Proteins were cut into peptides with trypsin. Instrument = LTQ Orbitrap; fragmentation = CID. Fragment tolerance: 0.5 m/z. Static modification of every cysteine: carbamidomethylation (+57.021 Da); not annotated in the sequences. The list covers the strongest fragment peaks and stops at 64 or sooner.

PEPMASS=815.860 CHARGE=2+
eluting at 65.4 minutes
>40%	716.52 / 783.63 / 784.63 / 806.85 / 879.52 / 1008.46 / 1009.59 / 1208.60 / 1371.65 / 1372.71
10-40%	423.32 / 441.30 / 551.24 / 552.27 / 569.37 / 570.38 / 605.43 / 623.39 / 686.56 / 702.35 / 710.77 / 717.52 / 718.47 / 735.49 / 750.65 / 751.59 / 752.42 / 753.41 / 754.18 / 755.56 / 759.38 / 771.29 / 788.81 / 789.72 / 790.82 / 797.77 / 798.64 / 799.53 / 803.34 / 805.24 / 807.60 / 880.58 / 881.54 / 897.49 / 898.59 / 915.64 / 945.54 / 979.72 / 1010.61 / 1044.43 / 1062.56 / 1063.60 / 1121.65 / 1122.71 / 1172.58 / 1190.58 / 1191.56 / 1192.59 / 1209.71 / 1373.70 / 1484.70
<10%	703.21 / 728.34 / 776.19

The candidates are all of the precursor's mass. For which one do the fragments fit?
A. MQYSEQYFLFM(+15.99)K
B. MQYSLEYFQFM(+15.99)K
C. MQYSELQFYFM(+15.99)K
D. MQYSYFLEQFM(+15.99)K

Option B.

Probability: 0.90
Fragment ions: 423.32 b3 or y3-H2O, 441.30 y3, 569.37 y4, 570.38 y4 iso1, 623.39 b5, 686.56 y10²⁺, 716.52 y5, 717.52 y5 iso1, 735.49 b6-NH3, 750.65 y11²⁺, 752.42 b6, 753.41 b6 iso1, 806.85 prec-H2O²⁺, 879.52 y6, 880.58 y6 iso1, 897.49 b7-H2O, 1008.46 y7, 1009.59 y7 iso1, 1062.56 b8, 1063.60 b8 iso1, 1121.65 y8, 1122.71 y8 iso1, 1172.58 b9-H2O, 1190.58 b9, 1191.56 b9 iso1, 1208.60 y9, 1209.71 y9 iso1, 1371.65 y10, 1372.71 y10 iso1, 1484.70 b11